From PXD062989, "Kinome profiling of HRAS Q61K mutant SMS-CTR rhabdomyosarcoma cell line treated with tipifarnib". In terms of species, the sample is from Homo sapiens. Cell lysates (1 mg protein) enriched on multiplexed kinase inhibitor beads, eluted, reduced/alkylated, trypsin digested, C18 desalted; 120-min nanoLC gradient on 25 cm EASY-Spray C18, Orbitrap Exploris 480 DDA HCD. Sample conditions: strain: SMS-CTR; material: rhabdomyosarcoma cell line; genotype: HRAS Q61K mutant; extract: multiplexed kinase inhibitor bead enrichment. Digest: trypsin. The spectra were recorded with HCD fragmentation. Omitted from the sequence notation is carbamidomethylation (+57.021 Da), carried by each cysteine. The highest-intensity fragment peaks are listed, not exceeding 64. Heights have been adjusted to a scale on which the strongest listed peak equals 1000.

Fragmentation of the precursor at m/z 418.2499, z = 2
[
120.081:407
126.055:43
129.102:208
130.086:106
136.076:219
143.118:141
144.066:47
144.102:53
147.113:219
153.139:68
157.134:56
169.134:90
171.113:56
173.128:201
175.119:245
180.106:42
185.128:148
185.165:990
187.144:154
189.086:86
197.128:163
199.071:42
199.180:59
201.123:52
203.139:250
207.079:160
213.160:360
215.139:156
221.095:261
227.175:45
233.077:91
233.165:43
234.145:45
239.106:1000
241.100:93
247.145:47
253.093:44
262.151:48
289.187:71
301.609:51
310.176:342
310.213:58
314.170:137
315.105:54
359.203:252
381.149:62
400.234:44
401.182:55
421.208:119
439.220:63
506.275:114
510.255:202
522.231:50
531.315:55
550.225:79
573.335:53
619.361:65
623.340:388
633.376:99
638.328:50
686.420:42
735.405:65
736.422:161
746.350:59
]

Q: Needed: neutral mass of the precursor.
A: 834.485 Da [(m/z − 1.00728) × 2].

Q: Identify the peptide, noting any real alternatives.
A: VLLAEYK (0.99)

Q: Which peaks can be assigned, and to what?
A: y(1)-H2O at 129.102; y(1)-NH3 at 130.086; Imm-Y at 136.076; y(1) at 147.113; a(2) at 185.165; b(2) at 213.160; y(2) at 310.176; int LAE at 314.170; y(3)-H2O at 421.208; y(3) at 439.220; y(4) at 510.255; y(5) at 623.340; y(6) at 736.422